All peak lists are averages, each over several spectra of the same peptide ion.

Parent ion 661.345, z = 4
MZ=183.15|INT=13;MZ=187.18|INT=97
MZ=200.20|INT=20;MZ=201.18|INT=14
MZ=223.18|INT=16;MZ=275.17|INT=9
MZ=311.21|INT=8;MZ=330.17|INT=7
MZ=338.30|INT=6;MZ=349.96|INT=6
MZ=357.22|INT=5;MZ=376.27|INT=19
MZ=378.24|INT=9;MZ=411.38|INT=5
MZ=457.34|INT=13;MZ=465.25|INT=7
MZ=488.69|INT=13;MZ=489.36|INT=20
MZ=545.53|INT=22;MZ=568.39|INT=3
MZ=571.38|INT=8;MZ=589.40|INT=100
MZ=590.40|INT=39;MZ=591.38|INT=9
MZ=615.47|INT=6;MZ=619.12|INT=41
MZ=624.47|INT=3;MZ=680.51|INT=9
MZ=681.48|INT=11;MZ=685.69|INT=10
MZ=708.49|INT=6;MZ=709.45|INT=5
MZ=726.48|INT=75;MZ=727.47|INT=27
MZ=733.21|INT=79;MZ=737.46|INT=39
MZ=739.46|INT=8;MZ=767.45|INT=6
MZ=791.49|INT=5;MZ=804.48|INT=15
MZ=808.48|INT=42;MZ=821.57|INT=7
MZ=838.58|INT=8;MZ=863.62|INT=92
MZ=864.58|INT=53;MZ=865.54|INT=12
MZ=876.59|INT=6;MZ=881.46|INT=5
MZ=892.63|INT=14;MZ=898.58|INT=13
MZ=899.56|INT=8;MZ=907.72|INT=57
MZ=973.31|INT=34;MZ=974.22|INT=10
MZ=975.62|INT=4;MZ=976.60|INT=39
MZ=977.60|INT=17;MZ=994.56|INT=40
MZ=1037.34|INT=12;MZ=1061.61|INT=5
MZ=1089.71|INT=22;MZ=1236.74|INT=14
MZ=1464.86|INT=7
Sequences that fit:
1. TLQNLQMSYVDLFLIHHPVSMR (0.99)
Chemical formula: C119H188N32O32S2
Calculated mass: 2641.3509 Da
Backbone bonds with an ion: 12 of 21
Annotated peaks: y5 589.40, a2 187.18, y7 863.62, y12^2 733.21, y6 726.48, y15^2 907.72, y7 M+1 864.58, y10^2 619.12, y5 M+1 590.40, y8 976.60, y16^2 973.31, y6 M+1 727.47, y9 1089.71, y9^2 545.53, y3-NH3 376.27, y8 M+1 977.60, y10 1236.74, b8-H2O or y15-H2O^2 898.58, b4 457.34, y17^2 1037.34, b6-NH3 681.48, b6-H2O 680.51, y5-H2O 571.38, y12 1464.86, y19^3 767.45, y6-H2O 708.49, b6^2 349.96, b15-H2O^2 881.46, b9-H2O 1061.61

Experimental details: The biological source of the sample is Zea mays. Fragment ions were generated by HCD. Low-resolution MS/MS; allow 0.5 m/z on fragment masses.